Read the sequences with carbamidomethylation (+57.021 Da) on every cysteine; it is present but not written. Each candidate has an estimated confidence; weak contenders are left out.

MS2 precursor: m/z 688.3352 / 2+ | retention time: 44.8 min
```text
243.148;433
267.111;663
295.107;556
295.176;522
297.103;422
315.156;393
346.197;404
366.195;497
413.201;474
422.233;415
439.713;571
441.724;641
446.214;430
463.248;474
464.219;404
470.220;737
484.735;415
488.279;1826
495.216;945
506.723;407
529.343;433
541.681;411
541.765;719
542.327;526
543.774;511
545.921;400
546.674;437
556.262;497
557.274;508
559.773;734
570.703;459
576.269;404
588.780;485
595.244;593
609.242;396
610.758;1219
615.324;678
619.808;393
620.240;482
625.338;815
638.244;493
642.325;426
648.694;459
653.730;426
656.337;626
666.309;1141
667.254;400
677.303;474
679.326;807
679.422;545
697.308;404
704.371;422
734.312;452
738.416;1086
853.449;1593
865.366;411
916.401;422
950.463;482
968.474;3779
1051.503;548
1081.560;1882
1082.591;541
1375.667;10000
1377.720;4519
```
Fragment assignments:
968.474  y8
1081.560  y9
488.279  y4
853.449  y7
738.416  y6
625.338  y5
679.326  parent-H2O^2+
267.111  a2
656.337  parent-CH4SO^2+
295.107  b2
638.244  b5
620.240  b5-H2O
950.463  y8-H2O
484.735  y8^2+
Candidate peptides: {"M(+15.99)FIDDLHNLNK": 0.99}
Theoretical neutral mass: 1374.6602 Da | Error: -3.2 ppm | Matched intensity: 28% | Protein: Large ribosomal subunit protein mL51 (MRPL51, P0C2B6) | Protein positions: 102-112

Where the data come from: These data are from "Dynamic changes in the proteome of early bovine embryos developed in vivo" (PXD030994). The material is from Bos taurus. Experimental condition: strain: Holstein (donor dams); material: pooled embryos; setting: developed in vivo; time: blastocyst. Enzymatic digestion was performed using trypsin. What were the spectra measured on? timsTOF Pro.